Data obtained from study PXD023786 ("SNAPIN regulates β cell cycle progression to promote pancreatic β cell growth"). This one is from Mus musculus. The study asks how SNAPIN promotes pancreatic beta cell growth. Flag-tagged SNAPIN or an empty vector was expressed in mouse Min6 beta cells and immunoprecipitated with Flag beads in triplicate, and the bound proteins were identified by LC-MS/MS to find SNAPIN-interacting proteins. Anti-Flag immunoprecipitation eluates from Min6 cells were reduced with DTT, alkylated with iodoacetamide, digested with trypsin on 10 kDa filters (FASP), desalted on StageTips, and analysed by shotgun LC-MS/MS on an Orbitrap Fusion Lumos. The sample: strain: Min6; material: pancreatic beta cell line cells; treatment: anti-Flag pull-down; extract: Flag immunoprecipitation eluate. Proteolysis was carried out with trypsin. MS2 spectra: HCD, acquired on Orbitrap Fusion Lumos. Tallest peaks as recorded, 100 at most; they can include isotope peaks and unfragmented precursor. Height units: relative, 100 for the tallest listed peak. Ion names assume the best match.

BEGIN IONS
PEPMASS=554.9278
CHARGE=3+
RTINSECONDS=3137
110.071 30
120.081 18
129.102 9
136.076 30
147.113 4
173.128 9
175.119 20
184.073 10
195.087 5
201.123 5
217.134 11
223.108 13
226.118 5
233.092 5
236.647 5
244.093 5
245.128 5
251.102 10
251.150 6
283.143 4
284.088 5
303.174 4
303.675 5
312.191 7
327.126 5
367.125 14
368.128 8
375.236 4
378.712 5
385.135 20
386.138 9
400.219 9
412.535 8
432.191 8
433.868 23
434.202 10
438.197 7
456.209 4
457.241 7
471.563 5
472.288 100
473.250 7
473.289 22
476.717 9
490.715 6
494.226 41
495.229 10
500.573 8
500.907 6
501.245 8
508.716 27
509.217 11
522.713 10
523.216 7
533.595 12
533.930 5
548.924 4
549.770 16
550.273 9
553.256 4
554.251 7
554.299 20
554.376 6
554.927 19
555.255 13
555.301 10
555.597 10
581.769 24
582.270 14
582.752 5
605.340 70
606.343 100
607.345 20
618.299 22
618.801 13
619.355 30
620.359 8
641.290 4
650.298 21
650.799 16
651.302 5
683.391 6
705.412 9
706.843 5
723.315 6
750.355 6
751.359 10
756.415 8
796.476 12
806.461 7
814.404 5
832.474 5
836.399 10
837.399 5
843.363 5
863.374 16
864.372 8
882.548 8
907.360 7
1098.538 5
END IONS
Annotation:
- H immonium, 110.071
- F immonium, 120.081
- Y immonium, 136.076
- y1, 175.119
- a2, 223.108
- b2-H2O, 233.092
- y4(2+), 236.647
- b2, 251.102
- y3, 375.236
- y6(2+), 378.712
- y11(3+), 433.868
- y11(3+) iso1, 434.202
- y12(3+), 471.563
- y4, 472.288
- a4, 473.250
- y4 iso1, 473.289
- y13(3+), 500.573
- y13(3+) iso1, 500.907
- b4, 501.245
- b9(2+), 522.713
- b9(2+) iso1, 523.216
- p-CH4SO(3+), 533.595
- p-CH4SO(3+) iso1, 533.930
- p-H2O(3+), 548.924
- y10-CH4SO(2+), 549.770
- y10-CH4SO(2+) iso1, 550.273
- y9(2+), 553.256
- p(3+), 554.927
- y10(2+), 581.769
- y10(2+) iso1, 582.270
- y11-CH4SO(2+), 618.299
- y11-CH4SO(2+) iso1, 618.801
- y5, 619.355
- y5 iso1, 620.359
- y11-H2O(2+), 641.290
- y11(2+), 650.298
- y11(2+) iso1, 650.799
- y11(2+) iso2, 651.302
- y12(2+), 706.843
- y13(2+), 750.355
- y6, 756.415
- b8-CH4SO, 843.363
- b8, 907.360
- y10-CH4SO, 1098.538
Possible sequences:
  YSLHGSM[Oxidation]DHFPSLR, probability 0.99
Formula: C73H107N21O22S; Monoisotopic mass: 1661.7620 Da; Mass error: -0.3 ppm; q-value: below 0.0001; From protein: Tyrosine-protein kinase JAK1 (Jak1, P52332); Location: 506-519; Species: Mus musculus; Precursor neutral mass: 1661.762 Da; Stretches of unproven order: S6-D8, S12-L13